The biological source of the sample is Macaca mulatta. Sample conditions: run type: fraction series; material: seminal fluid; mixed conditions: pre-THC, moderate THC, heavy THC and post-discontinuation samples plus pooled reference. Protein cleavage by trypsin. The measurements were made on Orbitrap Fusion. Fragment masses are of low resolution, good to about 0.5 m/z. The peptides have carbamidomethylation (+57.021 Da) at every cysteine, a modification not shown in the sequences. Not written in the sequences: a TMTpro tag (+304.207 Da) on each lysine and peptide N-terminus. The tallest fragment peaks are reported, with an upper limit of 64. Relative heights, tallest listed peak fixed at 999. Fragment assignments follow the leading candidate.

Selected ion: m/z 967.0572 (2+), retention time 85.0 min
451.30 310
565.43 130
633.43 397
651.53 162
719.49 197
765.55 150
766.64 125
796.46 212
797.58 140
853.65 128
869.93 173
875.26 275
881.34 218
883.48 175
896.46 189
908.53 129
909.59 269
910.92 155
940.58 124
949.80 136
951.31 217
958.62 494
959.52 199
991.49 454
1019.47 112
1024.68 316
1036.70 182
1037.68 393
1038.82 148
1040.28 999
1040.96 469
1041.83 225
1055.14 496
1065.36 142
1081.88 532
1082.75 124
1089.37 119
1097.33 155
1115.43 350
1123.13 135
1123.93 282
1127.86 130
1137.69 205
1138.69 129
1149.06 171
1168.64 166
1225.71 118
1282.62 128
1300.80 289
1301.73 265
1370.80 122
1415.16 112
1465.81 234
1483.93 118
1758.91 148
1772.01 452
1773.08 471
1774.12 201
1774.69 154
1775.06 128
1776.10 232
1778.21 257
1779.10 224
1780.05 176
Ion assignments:
- y1 +K, 451.30
- y3 +SL, 651.53
- y4 +N, 765.55
- y5 +M, 896.46
- y6 +Q, 1024.68
- y7 +L, 1137.69
- y8 +Y, 1300.80
- b3 +NTL, 633.43
- b4 +Y, 796.46
- b5 +L, 909.59
- b6 +Q, 1037.68
- b7 +M, 1168.64
- b10-NH3, 1465.81
- b4+i, 797.58
- b6+i, 1038.82
- y7+i, 1138.69
- y8+i, 1301.73
Peptide call: NTLYLQMNSLK (99%)
Chemical formula: C74[13C]14H147N17[15N]4O24S
Monoisotopic mass: 1932.1000 Da
Error: -0.1 ppm
Intensity explained: 27%
Residues the ladder does not order: N1-L3, S9-L10